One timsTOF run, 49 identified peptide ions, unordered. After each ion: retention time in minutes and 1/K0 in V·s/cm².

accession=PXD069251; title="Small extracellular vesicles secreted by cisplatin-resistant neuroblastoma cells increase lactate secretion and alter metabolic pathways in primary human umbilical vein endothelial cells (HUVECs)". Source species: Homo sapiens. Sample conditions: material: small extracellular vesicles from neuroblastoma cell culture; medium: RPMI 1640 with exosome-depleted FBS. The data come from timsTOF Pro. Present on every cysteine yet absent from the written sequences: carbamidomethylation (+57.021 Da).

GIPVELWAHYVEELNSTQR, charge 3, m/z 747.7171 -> 1/K0 0.899, RT 51.0 min
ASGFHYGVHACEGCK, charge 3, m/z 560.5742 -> 1/K0 0.912, RT 11.9 min
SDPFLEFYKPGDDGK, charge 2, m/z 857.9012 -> 1/K0 1.080, RT 36.2 min
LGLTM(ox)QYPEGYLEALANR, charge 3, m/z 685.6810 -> 1/K0 0.943, RT 46.2 min
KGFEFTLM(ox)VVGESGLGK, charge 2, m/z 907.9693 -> 1/K0 1.116, RT 41.4 min
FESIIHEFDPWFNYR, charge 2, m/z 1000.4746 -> 1/K0 1.173, RT 51.4 min
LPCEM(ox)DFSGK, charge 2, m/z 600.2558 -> 1/K0 0.892, RT 19.3 min
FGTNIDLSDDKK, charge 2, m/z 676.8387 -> 1/K0 0.983, RT 20.6 min
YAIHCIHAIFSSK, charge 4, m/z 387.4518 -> 1/K0 0.769, RT 24.8 min
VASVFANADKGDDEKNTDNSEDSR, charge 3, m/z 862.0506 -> 1/K0 0.998, RT 14.3 min
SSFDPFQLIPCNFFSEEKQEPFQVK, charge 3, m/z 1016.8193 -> 1/K0 1.023, RT 57.7 min
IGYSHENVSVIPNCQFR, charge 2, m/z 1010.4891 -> 1/K0 1.160, RT 28.8 min
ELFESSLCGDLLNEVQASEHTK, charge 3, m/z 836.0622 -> 1/K0 1.071, RT 45.8 min
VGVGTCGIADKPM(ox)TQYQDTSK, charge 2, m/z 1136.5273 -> 1/K0 1.197, RT 18.9 min
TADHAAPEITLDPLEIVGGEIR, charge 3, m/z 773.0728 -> 1/K0 0.936, RT 51.3 min
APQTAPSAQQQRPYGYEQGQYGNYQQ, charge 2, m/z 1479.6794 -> 1/K0 1.281, RT 21.8 min
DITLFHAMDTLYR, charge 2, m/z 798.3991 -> 1/K0 1.071, RT 46.3 min
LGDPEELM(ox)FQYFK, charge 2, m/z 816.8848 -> 1/K0 1.046, RT 41.9 min
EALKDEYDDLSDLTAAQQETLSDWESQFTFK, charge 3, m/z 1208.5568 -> 1/K0 1.099, RT 57.3 min
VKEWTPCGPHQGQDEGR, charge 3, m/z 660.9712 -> 1/K0 0.831, RT 12.1 min
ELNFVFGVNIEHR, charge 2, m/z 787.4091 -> 1/K0 1.100, RT 40.8 min
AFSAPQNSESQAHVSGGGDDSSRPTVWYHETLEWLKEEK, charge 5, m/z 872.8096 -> 1/K0 1.053, RT 38.5 min
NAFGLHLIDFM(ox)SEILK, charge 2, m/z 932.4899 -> 1/K0 1.176, RT 49.8 min
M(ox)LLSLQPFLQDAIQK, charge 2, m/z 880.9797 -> 1/K0 1.113, RT 51.8 min
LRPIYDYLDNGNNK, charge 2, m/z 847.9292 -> 1/K0 1.082, RT 31.1 min
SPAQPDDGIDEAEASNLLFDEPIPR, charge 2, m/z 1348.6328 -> 1/K0 1.345, RT 48.4 min
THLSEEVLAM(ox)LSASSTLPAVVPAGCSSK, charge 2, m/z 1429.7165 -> 1/K0 1.380, RT 45.3 min
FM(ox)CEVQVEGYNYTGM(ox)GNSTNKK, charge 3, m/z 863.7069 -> 1/K0 1.020, RT 24.0 min
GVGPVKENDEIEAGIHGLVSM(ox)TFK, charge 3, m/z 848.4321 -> 1/K0 1.106, RT 41.3 min
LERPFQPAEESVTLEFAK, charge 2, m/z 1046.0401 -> 1/K0 1.204, RT 36.6 min
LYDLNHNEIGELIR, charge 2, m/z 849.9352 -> 1/K0 1.108, RT 39.2 min
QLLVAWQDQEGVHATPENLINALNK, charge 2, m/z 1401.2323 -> 1/K0 1.375, RT 47.1 min
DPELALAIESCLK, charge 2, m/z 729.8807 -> 1/K0 1.058, RT 46.5 min
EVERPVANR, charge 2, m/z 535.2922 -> 1/K0 0.855, RT 9.2 min
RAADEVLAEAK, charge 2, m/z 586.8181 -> 1/K0 0.900, RT 14.8 min
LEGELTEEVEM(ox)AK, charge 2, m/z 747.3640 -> 1/K0 1.009, RT 26.6 min
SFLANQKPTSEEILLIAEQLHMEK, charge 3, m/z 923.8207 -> 1/K0 1.172, RT 47.2 min
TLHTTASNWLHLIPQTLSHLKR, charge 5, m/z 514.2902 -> 1/K0 0.796, RT 40.8 min
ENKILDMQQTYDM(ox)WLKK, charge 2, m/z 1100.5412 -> 1/K0 1.215, RT 35.7 min
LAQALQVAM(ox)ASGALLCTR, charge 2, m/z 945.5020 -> 1/K0 1.164, RT 40.9 min
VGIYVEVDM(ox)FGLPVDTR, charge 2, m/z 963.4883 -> 1/K0 1.149, RT 49.3 min
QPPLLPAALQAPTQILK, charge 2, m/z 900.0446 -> 1/K0 1.142, RT 49.4 min
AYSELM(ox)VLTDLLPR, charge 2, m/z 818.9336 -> 1/K0 1.112, RT 56.9 min
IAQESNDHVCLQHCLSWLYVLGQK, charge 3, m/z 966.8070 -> 1/K0 1.026, RT 44.2 min
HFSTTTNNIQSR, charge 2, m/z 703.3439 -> 1/K0 0.982, RT 10.7 min
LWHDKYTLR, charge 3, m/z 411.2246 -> 1/K0 0.736, RT 16.7 min
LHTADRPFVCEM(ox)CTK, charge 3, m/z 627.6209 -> 1/K0 0.853, RT 13.7 min
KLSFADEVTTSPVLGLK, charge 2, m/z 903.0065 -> 1/K0 1.163, RT 39.3 min
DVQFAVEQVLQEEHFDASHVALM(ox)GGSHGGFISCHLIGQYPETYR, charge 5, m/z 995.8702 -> 1/K0 1.118, RT 48.4 min